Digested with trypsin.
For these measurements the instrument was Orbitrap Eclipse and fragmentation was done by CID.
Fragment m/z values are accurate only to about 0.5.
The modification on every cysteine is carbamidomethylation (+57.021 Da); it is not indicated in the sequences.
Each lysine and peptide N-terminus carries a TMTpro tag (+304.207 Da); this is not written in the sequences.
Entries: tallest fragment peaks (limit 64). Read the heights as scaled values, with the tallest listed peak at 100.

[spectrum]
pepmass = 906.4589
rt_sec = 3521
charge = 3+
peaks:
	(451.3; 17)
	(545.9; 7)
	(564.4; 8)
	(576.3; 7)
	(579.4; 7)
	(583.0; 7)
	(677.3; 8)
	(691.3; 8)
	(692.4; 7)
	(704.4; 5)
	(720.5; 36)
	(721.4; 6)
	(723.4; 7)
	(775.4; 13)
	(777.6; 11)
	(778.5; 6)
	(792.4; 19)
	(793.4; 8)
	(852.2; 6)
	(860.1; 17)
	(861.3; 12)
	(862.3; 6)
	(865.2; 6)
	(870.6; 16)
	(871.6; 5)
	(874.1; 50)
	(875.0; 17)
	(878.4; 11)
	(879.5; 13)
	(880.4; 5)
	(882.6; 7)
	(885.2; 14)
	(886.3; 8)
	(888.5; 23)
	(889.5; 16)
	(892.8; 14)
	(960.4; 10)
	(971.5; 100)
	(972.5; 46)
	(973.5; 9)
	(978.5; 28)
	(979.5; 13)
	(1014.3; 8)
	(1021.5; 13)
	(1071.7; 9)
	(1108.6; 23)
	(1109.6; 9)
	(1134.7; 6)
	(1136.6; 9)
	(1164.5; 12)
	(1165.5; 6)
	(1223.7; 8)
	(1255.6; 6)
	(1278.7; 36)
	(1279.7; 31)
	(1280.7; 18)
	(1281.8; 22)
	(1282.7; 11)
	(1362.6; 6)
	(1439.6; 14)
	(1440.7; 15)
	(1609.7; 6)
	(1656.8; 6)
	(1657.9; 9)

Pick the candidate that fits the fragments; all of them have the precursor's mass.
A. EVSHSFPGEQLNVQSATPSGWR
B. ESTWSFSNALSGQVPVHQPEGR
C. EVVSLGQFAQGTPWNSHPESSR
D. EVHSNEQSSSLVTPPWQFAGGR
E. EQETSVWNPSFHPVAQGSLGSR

EQETSVWNPSFHPVAQGSLGSR, option E. How many b and y ions does each candidate match? 3 for A, 1 for B, 5 for C, 3 for D and 20 for E.

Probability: 99%
Ions assigned: 545.9: y11-H2O²⁺, 576.3: y6, 691.3: b3, 704.4: y7, 720.5: y14²⁺, 775.4: y8, 777.6: y15²⁺, 792.4: b4, 793.4: b4 M+1, 870.6: y16²⁺, 874.1: b12²⁺, 879.5: b5, 880.4: b5 M+1, 960.4: b6-H2O, 971.5: y10, 972.5: y10 M+1, 978.5: b6, 979.5: b6 M+1, 1014.3: y19²⁺, 1071.7: b16²⁺, 1108.6: y11, 1109.6: y11 M+1, 1134.7: b18-H2O²⁺, 1136.6: a7, 1164.5: b7, 1165.5: b7 M+1, 1255.6: y12, 1278.7: b8, 1279.7: b8 M+1, 1439.6: y14, 1440.7: y14 M+1, 1609.7: b11